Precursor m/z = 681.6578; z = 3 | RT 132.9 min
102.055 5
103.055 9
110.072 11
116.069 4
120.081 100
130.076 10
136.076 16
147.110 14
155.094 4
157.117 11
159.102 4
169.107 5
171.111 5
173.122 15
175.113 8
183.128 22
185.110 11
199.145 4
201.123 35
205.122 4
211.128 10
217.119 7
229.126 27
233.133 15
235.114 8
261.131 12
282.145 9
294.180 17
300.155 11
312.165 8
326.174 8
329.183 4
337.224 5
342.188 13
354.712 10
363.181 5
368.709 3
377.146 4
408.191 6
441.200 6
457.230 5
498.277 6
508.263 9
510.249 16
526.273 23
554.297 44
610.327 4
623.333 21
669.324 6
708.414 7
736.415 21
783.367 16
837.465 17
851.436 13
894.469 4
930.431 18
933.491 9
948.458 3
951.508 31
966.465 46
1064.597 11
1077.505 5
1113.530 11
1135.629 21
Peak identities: {"120.081": "imm. F", "136.076": "imm. Y", "147.110": "y1", "229.126": "y3(2+)", "282.145": "int. PSP", "294.180": "y2", "312.165": "b6(2+)", "342.188": "b3", "368.709": "b7(2+)", "377.146": "int. FND", "408.191": "int. PYF", "441.200": "int. PLDD", "498.277": "a5", "508.263": "b5-18", "526.273": "b5", "554.297": "y4", "623.333": "b6", "669.324": "y5", "708.414": "a7", "736.415": "b7", "783.367": "y6", "851.436": "b8", "930.431": "y7", "948.458": "b9-18", "966.465": "b9", "1077.505": "y8", "1113.530": "b10"}
Candidate: ANRPSPLDDFFNDPYFK
Confidence: confident
PTMs: none
Formula: C95H131N23O28
Monoisotopic mass: 2041.9534 Da
Share of listed intensity explained: 55%
Bonds covered: 13 of 16
Neutral mass: 2041.952 Da
Likely co-fragmented peptide: EVALNTIIFMGR (2+, m/z 682.37): b3 300.155, y3 363.181, y4 510.249, y7 837.465, y8 951.508, y9 1064.597, y10 1135.629

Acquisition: The biological source of the sample is Campylobacter jejuni subsp. jejuni 81116. Sample conditions: strain: 81116; genome: CP000814; material: cells; extract: periplasmic proteins (osmotic shock, TCA precipitation); medium: BHI with 5% fetal bovine serum; time: 16-18 h; setting: microaerobic, 37 °C. Protein cleavage by trypsin. Instrument | Q Exactive.